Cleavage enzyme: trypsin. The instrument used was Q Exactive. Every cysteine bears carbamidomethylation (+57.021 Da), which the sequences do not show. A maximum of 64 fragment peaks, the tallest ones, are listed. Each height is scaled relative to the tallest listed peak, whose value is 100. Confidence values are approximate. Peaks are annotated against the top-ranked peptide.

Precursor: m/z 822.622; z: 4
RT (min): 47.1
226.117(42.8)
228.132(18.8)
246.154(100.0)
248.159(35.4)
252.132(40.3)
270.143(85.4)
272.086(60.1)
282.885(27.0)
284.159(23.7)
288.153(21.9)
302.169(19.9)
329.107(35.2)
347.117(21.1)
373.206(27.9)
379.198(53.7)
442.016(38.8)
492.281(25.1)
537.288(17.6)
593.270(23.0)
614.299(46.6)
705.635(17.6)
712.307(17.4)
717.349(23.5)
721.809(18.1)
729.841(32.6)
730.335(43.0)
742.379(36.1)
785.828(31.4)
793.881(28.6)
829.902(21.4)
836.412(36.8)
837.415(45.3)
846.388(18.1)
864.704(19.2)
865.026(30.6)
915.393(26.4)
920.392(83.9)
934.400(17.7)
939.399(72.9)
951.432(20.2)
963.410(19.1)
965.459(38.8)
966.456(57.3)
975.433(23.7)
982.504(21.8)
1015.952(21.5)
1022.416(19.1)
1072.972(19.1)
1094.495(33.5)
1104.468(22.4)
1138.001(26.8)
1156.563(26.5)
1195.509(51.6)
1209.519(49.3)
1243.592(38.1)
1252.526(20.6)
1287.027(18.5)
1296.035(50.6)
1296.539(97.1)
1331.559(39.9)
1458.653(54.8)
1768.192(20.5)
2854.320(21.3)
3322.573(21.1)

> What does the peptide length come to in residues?
30 residues in total.

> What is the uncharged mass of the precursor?
3286.459 Da, from (m/z − 1.00728) × 4.

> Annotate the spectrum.
246.154 y2, 717.349 y6, 846.388 y7, 975.433 y8, 1104.468 y9, 1458.653 y12, 729.841 y12++, 793.881 y13++, 951.432 y16++, 1015.952 y17++, 1072.972 y18++, 1252.526 y21++, 1296.035 y22++, 1331.559 y23++, 920.392 y24+++, 939.399 y25+++, 288.153 b3, 915.393 b18++, 1287.027 y22-H2O++, 270.143 b3-H2O, 226.117 internal-AGP, 284.159 internal-STL-H2O, 302.169 internal-STL, 373.206 internal-STLA, 1296.539 y22++ isotope

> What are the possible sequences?
VSTLAGPASDDENEDEAKPEKEEEVQEDAR (confidence 99%)
Probable second peptide in the scan: DSSGSDEETENLMTK (2+), giving 248.159 y2, 347.117 b4, 379.198 y3, 492.281 y4, 836.412 y7, 965.459 y8, 1094.495 y9, 1209.519 y10